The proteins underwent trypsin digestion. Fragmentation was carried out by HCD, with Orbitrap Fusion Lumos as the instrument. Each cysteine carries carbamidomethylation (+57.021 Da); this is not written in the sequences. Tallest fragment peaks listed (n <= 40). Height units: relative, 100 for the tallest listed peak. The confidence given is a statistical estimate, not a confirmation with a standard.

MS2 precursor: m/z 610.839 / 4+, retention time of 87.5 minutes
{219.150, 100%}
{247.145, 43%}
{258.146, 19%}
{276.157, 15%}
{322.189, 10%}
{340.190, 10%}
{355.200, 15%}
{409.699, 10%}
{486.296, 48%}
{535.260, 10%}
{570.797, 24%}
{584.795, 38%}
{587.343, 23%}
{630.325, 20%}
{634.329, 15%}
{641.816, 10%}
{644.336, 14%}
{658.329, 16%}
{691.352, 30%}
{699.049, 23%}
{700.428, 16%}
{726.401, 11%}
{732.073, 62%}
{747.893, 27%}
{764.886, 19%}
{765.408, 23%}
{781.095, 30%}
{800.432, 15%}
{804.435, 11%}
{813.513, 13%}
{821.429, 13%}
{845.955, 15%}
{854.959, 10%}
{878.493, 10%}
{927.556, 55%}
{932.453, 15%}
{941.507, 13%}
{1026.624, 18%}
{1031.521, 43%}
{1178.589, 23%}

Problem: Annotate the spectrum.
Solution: 276.157: y2 +EK | 486.296: y4 +PL | 587.343: y5 +T | 700.428: y6 +I | 813.513: y7 +L | 927.556: y8 +N | 1026.624: y9 +V | 699.049: y18(3+) | 732.073: y19(3+) +V | 781.095: y20(3+) +F | 247.145: b2 +VF | 765.408: b20(3+) | 258.146: y2-18 | 630.325: b11-18(2+) | 219.150: a2 | 340.190: int(PLE)

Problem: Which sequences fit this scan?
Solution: {"VFVFPRESVTDHVNLITPLEK": "secure"}

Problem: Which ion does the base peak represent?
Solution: For m/z 219.150, the assignment is a2: the first 2 residues (VF), charge 1+, minus CO.

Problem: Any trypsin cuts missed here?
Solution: The chain stayed uncut after R6, which makes 1.